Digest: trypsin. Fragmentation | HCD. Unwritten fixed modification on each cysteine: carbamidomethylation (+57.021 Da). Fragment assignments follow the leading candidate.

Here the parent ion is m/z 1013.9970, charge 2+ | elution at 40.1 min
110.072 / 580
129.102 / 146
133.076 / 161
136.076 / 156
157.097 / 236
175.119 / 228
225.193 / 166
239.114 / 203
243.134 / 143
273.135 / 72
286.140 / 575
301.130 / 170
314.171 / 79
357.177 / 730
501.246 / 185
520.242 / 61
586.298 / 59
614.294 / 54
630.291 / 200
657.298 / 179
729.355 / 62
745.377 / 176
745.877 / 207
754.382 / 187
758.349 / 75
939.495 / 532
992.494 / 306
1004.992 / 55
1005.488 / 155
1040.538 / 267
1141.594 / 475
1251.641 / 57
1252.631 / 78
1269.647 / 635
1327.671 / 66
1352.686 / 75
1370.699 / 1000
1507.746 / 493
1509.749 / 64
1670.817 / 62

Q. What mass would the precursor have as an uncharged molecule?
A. Evaluating 2 × (m/z − 1.00728) gives 2025.979 Da.

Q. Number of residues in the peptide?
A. It contains 16 residues.

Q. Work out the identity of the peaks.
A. y11 = 1370.699, b3 = 357.177, y10 = 1269.647, immonium H = 110.072, b2 = 286.140, y7 = 939.495, y12 = 1507.746, y9 = 1141.594, y8 = 1040.538, b1 = 157.097, y1 = 175.119, y12-18^2+ M+1 = 745.877, internal HT = 239.114, y4 = 630.291, y12^2+ = 754.382, y3 = 501.246, b5 = 657.298, y12-18^2+ = 745.377, internal YH = 301.130, immonium Y = 136.076, p-17^2+ = 1005.488, a1 = 129.102, y10-17 = 1252.631, b6 = 758.349, y11-18 = 1352.686, internal YH-28 = 273.135, y5 = 729.355, y13 = 1670.817, b4 = 520.242, y10-18 = 1251.641, p-18^2+ = 1004.992

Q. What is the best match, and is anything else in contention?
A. {"[Carbamyl]-LEAYHTQTTPLVEYYR": "90%"}